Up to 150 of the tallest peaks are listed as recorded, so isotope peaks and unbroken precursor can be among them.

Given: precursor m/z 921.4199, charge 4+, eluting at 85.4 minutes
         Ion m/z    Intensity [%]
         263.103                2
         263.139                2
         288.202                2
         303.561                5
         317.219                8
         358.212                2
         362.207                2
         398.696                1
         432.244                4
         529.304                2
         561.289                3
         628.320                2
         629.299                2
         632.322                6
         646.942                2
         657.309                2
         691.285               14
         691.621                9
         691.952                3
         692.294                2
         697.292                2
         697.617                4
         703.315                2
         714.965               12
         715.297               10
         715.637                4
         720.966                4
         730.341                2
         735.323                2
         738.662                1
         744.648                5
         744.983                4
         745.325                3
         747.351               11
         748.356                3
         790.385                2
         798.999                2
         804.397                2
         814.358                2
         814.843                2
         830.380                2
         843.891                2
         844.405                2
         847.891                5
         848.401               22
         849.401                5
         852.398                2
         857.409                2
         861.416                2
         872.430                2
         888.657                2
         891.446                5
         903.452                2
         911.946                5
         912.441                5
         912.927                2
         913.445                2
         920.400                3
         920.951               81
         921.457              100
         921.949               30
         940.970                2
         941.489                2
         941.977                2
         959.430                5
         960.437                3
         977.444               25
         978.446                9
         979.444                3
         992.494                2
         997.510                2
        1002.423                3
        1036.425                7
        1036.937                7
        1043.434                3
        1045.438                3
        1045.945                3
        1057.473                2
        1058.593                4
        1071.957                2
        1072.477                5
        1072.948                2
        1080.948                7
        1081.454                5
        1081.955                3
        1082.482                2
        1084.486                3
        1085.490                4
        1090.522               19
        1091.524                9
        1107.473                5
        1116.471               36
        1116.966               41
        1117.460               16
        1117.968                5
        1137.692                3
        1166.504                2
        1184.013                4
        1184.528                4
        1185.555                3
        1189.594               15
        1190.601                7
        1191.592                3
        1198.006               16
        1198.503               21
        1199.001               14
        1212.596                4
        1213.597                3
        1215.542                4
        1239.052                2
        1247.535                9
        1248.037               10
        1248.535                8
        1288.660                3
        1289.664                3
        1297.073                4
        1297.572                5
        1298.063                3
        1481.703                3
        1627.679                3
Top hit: FPTSLGGHGSDAM(ox)HTDPDYSAAYVVLETDAEDGLK (fairly confident, 90%)
Molecular formula: C159H236N40O59S | Monoisotopic mass: 3681.6417 Da | Precursor error: +2.4 ppm | Share of listed intensity explained: 49% | Cleavages seen: 14 of 34 | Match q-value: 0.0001 | Protein match: Mitochondrial enolase superfamily member 1 (ENOSF1, Q2KIA9) | Location: 16-50 | Order not shown by the fragments: F1-D16, P17-S20, G33-K35
Fragment annotation: 1116.966 -> b22^2 isotope | 1116.471 -> b22^2 | 977.444 -> y9 | 848.401 -> y8 | 1198.503 -> b23^2 isotope | 1090.522 -> y10 | 1198.006 -> b23^2 | 1117.460 -> b22^2 2nd isotope | 1189.594 -> y11 | 1199.001 -> b23^2 2nd isotope | 747.351 -> y7 | 1248.037 -> b24^2 isotope | 978.446 -> y9 isotope | 1247.535 -> b24^2 | 1091.524 -> y10 isotope | 1248.535 -> b24^2 2nd isotope | 317.219 -> y3 | 1190.601 -> y11 isotope | 1036.425 -> b20-18^2 | 1080.948 -> b21^2 | 632.322 -> y6 | 1081.454 -> b21^2 isotope | 959.430 -> y9-18 | 849.401 -> y8 isotope | 1297.572 -> b25^2 isotope | 744.648 -> b22^3 | 1117.968 -> b22^2 3rd isotope | 1107.473 -> b22-18^2 | 720.966 -> b21^3 | 432.244 -> y4 | 744.983 -> b22^3 isotope | 1297.073 -> b25^2 | 1627.679 -> b16 | 1045.438 -> b20^2 | 1288.660 -> y12 | 1084.486 -> b31^3 | 561.289 -> y5 | 1081.955 -> b21^2 2nd isotope | 748.356 -> y7 isotope | 1045.945 -> b20^2 isotope | 979.444 -> y9 2nd isotope | 1289.664 -> y12 isotope | 1298.063 -> b25^2 2nd isotope | 960.437 -> y9-18 isotope | 1071.957 -> b21-18^2 | 830.380 -> y8-18 | 263.139 -> internal YV | 798.999 -> b23^3 | 697.292 -> b20^3 | 362.207 -> internal YVV

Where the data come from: The biological source of the sample is Bos taurus. Experimental condition: strain: German Holstein; material: kidney cortex and medulla; medium: total mixed ration, 15% crude protein. The digestion used trypsin. MS/MS acquired on Q Exactive HF.